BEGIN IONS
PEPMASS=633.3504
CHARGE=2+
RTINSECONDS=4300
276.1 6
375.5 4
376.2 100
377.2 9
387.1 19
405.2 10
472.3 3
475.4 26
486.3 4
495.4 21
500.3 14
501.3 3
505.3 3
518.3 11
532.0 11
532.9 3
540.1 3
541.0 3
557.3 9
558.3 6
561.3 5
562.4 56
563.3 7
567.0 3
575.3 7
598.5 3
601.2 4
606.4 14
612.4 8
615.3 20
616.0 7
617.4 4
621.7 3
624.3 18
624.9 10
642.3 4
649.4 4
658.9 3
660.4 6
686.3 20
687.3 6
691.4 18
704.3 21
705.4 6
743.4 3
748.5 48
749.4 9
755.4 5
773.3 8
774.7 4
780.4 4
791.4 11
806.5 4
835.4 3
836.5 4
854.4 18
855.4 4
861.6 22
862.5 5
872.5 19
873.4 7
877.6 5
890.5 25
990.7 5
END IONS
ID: EFQLGESVK(+229.16)
How sure: 99%
Calculated monoisotopic mass: 1264.6866 Da
Share of listed intensity explained: 68%
Measured neutral mass: 1264.686 Da
Fragment annotation:
y1: 376.2
y3: 562.4
y5: 748.5
y2: 475.4
b8: 890.5
y6: 861.6
y7²⁺: 495.4
b6: 704.3
b6-H2O: 686.3
b8-H2O: 872.5
b3-H2O: 387.1
y4: 691.4
parent-H2O²⁺: 624.3
b4-H2O: 500.3
b4: 518.3
b7: 791.4
b3: 405.2
y5 isotope: 749.4
b5-H2O: 557.3
b7-H2O: 773.3
b5: 575.3
y3 isotope: 563.3
b6 isotope: 705.4

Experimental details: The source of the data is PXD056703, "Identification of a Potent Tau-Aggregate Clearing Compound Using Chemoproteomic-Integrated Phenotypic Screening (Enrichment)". The sample was prepared from Homo sapiens. The sample: strain: SH-SY5Y; material: cell lysate; extract: streptavidin enrichment of probe-labelled proteins. Digestion protease: trypsin. Measured on Orbitrap Fusion Lumos (CID). The fragment scans are low resolution (about ±0.5 m/z).